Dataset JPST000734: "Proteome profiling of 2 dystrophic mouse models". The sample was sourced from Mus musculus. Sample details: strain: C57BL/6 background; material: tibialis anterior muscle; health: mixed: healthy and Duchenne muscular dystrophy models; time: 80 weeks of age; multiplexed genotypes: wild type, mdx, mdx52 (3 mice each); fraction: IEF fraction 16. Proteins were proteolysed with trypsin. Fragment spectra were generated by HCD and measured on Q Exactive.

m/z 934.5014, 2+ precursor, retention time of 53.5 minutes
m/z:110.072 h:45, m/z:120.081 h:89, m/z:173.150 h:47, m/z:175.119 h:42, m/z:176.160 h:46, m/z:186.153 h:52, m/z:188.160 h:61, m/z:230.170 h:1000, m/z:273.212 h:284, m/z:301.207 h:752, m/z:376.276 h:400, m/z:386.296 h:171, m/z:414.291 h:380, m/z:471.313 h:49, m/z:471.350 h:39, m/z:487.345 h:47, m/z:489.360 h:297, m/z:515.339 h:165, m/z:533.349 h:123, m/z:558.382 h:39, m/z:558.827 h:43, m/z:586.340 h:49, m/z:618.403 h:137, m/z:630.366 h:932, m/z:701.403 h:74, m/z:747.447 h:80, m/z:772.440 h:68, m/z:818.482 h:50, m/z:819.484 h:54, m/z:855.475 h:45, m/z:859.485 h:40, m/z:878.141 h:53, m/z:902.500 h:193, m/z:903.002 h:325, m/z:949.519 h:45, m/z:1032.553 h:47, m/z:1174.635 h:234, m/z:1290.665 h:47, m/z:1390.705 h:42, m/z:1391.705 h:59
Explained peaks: 376.276 [y1]; 489.360 [y2]; 618.403 [y3]; 747.447 [y4]; 818.482 [y5]; 949.519 [y6]; 301.207 [b1]; 414.291 [b2]; 515.339 [b3]; 630.366 [b4]; 701.403 [b5]; 772.440 [b6]; 471.350 [y2-H2O]; 1032.553 [y7-CH4SO]; 1174.635 [y9-CH4SO]; 1390.705 [y11-CH4SO]; 855.475 [b7-CH4SO]; 273.212 [a1]; 386.296 [a2]; 487.345 [a3]; 902.500 [prec-CH4SO 2+]; 230.170 [whole tag]; 903.002 [prec-CH4SO 2+ 13C]; 1391.705 [y11-CH4SO 13C]
Interpretation: (tmt)-AITDAAM(ox)MAEELK(tmt)
ID confidence: 95%
Elemental formula: C74[13C]8H140N16[15N]2O26S2
Calculated monoisotopic mass: 1866.9837 Da
Mass error: +2.5 ppm
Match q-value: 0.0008